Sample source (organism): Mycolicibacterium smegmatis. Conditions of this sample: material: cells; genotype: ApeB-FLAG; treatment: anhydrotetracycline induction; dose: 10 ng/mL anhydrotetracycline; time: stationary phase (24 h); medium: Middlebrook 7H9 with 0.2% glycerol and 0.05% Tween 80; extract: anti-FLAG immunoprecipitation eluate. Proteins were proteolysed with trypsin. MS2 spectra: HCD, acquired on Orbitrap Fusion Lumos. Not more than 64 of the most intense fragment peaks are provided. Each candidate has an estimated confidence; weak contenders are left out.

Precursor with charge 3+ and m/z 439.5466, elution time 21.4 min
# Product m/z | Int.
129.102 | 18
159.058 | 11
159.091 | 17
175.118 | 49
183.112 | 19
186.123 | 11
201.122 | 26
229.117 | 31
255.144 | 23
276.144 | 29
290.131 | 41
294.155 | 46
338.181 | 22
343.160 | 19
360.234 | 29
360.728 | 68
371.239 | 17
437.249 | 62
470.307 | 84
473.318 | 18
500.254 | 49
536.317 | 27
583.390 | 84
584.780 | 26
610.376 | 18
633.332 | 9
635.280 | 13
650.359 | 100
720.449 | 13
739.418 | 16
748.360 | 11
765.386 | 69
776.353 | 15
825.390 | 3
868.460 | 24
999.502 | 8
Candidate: MWMEEHIGKR
Probability: 0.99
Next best: nothing close
Elemental formula: C57H89N17O15S2 | Share of listed intensity explained: 26% | Bonds covered: 7 of 9 | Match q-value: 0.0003 | Taxon: Mycolicibacterium smegmatis | Neutral mass: 1315.618 Da | Order taken from the database: M1-W2, G8-K9
Annotation:
ion	m/z
W immonium	159.091
y(1)	175.118
a(2)	290.131
y(3)	360.234
y(4)	473.318
y(8)(2+)	500.254
y(9)-NH3(2+)	584.780
y(5)	610.376
y(6)	739.418
y(7)	868.460
y(8)	999.502
Probable second peptide in the scan: GVHIVVPR (2+), giving b(3) 294.155, y(3) 371.239, y(4) 470.307, y(5) 583.390, y(6) 720.449